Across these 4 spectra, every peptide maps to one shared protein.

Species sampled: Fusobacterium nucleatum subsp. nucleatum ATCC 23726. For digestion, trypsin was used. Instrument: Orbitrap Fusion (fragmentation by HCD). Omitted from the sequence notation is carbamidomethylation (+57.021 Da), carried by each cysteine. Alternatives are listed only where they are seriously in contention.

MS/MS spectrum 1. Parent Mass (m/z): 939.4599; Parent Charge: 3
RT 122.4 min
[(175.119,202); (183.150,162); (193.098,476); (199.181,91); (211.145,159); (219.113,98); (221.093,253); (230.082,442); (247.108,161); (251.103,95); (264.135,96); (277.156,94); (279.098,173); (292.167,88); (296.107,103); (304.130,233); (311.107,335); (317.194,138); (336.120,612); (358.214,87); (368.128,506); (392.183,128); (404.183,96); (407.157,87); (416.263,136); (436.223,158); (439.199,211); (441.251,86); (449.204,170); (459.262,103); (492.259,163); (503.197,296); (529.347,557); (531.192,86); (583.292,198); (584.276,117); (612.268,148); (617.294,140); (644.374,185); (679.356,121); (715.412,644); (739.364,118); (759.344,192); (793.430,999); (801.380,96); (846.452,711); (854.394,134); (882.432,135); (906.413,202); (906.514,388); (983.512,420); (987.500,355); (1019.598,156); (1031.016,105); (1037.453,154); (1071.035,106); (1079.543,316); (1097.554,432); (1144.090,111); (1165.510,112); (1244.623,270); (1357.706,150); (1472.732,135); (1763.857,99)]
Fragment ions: y1 +R (175.119) | y3 +AA (317.194) | y4 +V (416.263) | y5 +I (529.347) | y6 +D (644.374) | y7 +A (715.412) | y8 +M (846.452) | y9 +H (983.512) | y9²⁺ (492.259) | y10 +N (1097.554) | y11 +F (1244.623) | y12 +L (1357.706) | y12²⁺ (679.356) | y13 +D (1472.732) | y16 +SGF (1763.857) | y16²⁺ (882.432) | y18²⁺ +PL (987.500) | y19²⁺ +S (1031.016) | y20²⁺ +P (1079.543) | b2 +YM(+15.99) (311.107) | b3 +G (368.128) | b4 +Y (531.192) | y20-NH3²⁺ (1071.035) | b2-CH4SO (247.108) | b3-CH4SO (304.130) | a4 (503.197) | PL-CO internal (183.150) | GY-CO internal (193.098) | PL internal (211.145) | GY internal (221.093) | YK internal (292.167) | SGFD internal (407.157) | PLSGFD internal (617.294)
Candidate sequences: {"YM(+15.99)GYKPSPLSGFDLFNHMADIVAAR": "99%"}

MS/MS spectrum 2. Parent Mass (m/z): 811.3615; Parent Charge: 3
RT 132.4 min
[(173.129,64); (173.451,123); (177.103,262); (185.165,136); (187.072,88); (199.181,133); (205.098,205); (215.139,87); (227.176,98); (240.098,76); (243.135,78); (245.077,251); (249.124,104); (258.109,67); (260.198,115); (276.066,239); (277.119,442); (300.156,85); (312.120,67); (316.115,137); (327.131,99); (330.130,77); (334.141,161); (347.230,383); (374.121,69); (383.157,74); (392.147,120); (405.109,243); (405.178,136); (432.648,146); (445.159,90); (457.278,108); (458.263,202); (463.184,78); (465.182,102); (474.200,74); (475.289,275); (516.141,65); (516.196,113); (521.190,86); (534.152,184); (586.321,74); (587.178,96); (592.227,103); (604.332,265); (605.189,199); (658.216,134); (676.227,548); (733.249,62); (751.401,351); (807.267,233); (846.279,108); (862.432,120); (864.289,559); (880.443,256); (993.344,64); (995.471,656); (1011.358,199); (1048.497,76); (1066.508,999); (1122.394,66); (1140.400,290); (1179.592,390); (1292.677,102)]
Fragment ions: y2 +IK (260.198) | y3 +S (347.230) | y4 +Q (475.289) | y5 +E (604.332) | y6 +F (751.401) | y7 +E (880.443) | y8 +D (995.471) | y9 +A (1066.508) | y10 +L (1179.592) | y11 +L (1292.677) | b2 +CD (276.066) | b3 +E (405.109) | b4 +E (534.152) | b5 +A (605.189) | b6 +A (676.227) | b7 +M (807.267) | b8 +G (864.289) | b9 +F (1011.358) | b10 +E (1140.400) | y4-H2O (457.278) | y4-NH3 (458.263) | y5-H2O (586.321) | y7-H2O (862.432) | y9-H2O (1048.497) | b4-H2O (516.141) | b5-H2O (587.178) | b6-H2O (658.216) | b8-H2O (846.279) | b9-H2O (993.344) | b10-H2O (1122.394) | GF-CO internal (177.103) | AD internal (187.072) | LL-CO internal (199.181) | GF internal (205.098) | EL-CO internal (215.139) | LL internal (227.176) | EQ-H2O internal (240.098) | EL internal (243.135) | DE internal (245.077) | FE-CO internal (249.124) | EQ internal (258.109) | FE internal (277.119) | LAD internal (300.156) | EEA-H2O internal (312.120) | ADE internal (316.115) | EEA internal (330.130) | GFE internal (334.141) | DEE internal (374.121) | DEF internal (392.147) | FEQ internal (405.178) | DEEA internal (445.159) | ADEF internal (463.184) | MGFE internal (465.182) | DEFE internal (521.190)
Candidate sequences: {"CDEEAAMGFELLADEFEQSIK": "99%"}

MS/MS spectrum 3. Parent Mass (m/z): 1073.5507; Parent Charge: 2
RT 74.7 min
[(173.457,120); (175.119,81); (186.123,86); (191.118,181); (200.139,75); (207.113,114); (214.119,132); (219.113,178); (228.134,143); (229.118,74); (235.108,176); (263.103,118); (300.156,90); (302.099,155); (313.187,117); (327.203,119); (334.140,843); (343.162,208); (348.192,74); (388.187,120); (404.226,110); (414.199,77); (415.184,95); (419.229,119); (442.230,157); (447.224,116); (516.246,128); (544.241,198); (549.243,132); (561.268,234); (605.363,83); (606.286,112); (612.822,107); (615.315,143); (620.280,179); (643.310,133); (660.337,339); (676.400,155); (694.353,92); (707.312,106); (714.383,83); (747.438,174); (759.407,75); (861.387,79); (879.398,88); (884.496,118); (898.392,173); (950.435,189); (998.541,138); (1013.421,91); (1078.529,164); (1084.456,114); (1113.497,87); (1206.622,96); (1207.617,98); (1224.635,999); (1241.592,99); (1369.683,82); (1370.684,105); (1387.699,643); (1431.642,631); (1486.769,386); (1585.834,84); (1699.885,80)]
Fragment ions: y6 (605.363) | y7 +A (676.400) | y8 +A (747.438) | y9 +H (884.496) | y10 +N (998.541) | y12 +PE (1224.635) | y12²⁺ (612.822) | y13 +Y (1387.699) | y13²⁺ (694.353) | y14 +V (1486.769) | y15 +V (1585.834) | y16 +N (1699.885) | b2 +AF (219.113) | b3 +D (334.140) | b4 +L (447.224) | b5 +N (561.268) | b6 +V (660.337) | b7 +V (759.407) | y12-H2O (1206.622) | y12-NH3 (1207.617) | y13-H2O (1369.683) | y13-NH3 (1370.684) | b5-NH3 (544.241) | b6-NH3 (643.310) | a2 (191.118) | a4 (419.229) | NV-CO internal (186.123) | AK internal (200.139) | NV internal (214.119) | LN internal (228.134) | DL internal (229.118) | FD-CO internal (235.108) | FD internal (263.103) | NVV internal (313.187) | LNV internal (327.203) | DLN internal (343.162) | DLNV internal (442.230) | PENHA internal (549.243) | PENHAA internal (620.280)
Candidate sequences: {"AFDLNVVYPENHAASTAAKK": "99%"}

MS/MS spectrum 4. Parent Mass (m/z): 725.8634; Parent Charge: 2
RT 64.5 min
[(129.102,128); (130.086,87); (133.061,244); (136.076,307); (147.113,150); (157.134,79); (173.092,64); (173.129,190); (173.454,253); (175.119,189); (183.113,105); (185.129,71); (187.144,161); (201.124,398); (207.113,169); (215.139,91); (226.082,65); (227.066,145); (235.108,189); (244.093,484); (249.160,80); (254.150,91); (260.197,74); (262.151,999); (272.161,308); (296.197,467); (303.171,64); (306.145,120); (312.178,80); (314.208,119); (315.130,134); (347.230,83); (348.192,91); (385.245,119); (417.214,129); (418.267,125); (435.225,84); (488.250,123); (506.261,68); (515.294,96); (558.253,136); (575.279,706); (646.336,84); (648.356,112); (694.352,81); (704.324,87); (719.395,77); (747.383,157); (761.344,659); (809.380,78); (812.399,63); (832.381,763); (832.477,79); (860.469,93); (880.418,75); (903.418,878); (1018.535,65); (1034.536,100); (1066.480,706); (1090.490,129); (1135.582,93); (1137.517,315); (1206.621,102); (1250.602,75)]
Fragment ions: y1 +R (175.119) | y2 +S (262.151) | y5 +PTD (575.279) | y6 +E (704.324) | y7 +G (761.344) | y8 +A (832.381) | y9 +A (903.418) | y10 +Y (1066.480) | y11 +A (1137.517) | y12 +L (1250.602) | b2 +IS (201.124) | b3 +L (314.208) | b4 +A (385.245) | y5-NH3 (558.253) | b2-H2O (183.113) | b3-H2O (296.197) | a2 (173.129) | LA-CO internal (157.134) | LA internal (185.129) | AY-CO internal (207.113) | AY internal (235.108) | SLA-H2O internal (254.150) | SLA internal (272.161) | AYA internal (306.145) | LAY internal (348.192) | SLAY internal (435.225) | imm(Y) (136.076)
Candidate sequences: {"ISLAYAAGEPTDSR": "99%"}
Probable co-eluting peptide: ISDDGTLTMGSPVR (2+), giving y5 (515.294) | y6 (646.336) | y7 (747.383) | y8 (860.469) | y10 (1018.535)

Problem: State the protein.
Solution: R-phenyllactate dehydratase, medium subunit (fldB, D5RC20).

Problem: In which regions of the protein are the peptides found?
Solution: AFDLNVVYPENHAASTAAKK (61-80), ISLAYAAGEPTDSR (104-117), YMGYKPSPLSGFDLFNHMADIVAAR (215-239), CDEEAAMGFELLADEFEQSIK (240-260).

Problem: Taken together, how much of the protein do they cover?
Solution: 18% (80 of 442 residues).